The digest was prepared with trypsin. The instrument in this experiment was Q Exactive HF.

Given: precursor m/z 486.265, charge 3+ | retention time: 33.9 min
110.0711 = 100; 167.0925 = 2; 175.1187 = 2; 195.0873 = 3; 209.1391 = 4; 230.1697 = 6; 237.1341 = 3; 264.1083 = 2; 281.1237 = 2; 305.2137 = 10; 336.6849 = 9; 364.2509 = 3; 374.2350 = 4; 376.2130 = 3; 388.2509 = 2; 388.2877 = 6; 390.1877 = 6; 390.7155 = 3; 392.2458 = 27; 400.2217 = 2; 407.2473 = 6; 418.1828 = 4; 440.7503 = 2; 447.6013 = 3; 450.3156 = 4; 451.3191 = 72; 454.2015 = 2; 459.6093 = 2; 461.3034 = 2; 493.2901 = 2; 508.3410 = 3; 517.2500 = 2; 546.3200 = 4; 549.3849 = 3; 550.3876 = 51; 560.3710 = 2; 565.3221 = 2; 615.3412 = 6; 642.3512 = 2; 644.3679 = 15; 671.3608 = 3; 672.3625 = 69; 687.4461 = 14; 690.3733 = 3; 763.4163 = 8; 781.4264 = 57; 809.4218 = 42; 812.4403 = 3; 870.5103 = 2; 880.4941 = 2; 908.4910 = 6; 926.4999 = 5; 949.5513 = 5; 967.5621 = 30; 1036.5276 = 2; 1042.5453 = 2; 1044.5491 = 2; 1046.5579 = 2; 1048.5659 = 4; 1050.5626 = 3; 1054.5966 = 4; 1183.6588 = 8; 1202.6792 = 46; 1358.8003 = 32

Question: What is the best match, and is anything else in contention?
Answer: {"(tmtpro)-SPGS(ph)GHVK(tmtpro)": "almost certain, 99%"}

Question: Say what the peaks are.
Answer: immonium H at 110.0711; GH-CO internal at 167.0925; GH internal at 195.0873; HV-CO internal at 209.1391; HV internal at 237.1341; whole tag at 305.2137; a1 at 364.2509; b1 at 392.2458; y5-H3PO4^2 at 407.2473; y1 at 451.3191; b6^2 at 454.2015; a2 at 461.3034; b3 at 546.3200; y2 at 550.3876; b4-H3PO4 at 615.3412; b5-H3PO4 at 672.3625; y3 at 687.4461; b6-H3PO4 at 809.4218; y6-H3PO4 at 870.5103; b7-H3PO4 at 908.4910; y7-H3PO4 at 967.5621

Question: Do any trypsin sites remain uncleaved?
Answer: Count: 0.

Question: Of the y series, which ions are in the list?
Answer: y1, y2 and y3.

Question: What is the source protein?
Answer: Tripartite motif-containing protein 2 (Trim2, D3ZQG6), residues 440 to 447.